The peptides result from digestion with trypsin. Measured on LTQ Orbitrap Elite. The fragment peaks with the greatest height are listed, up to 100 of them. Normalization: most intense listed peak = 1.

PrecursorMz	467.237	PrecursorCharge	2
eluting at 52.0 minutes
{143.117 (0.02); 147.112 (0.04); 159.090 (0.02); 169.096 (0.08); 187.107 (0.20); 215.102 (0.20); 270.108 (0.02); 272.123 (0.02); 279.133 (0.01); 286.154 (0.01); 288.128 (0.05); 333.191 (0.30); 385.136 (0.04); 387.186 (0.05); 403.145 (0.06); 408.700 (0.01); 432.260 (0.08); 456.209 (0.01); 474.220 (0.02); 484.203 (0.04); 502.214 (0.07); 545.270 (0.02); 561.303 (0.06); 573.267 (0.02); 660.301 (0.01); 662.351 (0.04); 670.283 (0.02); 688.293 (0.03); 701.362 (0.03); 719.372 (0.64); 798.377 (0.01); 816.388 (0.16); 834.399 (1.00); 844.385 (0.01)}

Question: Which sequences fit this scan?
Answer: VDGTEVWK [0.99]

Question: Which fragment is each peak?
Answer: y1 (147.112) | immonium W (159.090) | a2 (187.107) | b2 (215.102) | b3 (272.123) | int VW (286.154) | y2 (333.191) | int GTEV (387.186) | int DGTE (403.145) | y7-H2O 2+ (408.700) | y3 (432.260) | a5 (474.220) | b5-H2O (484.203) | b5 (502.214) | y4 (561.303) | y5 (662.351) | y6-H2O (701.362) | y6 (719.372) | y7-H2O (816.388) | y7 (834.399)

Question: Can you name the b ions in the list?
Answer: b2, b3 and b5.

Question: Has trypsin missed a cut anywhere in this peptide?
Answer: Count: 0.

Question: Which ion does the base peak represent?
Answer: Ion: y7. m/z: 834.399. Corresponds to the last 7 residues (DGTEVWK), charge 1+.

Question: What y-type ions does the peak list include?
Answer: y1, y2, y3, y4, y5, y6 and y7.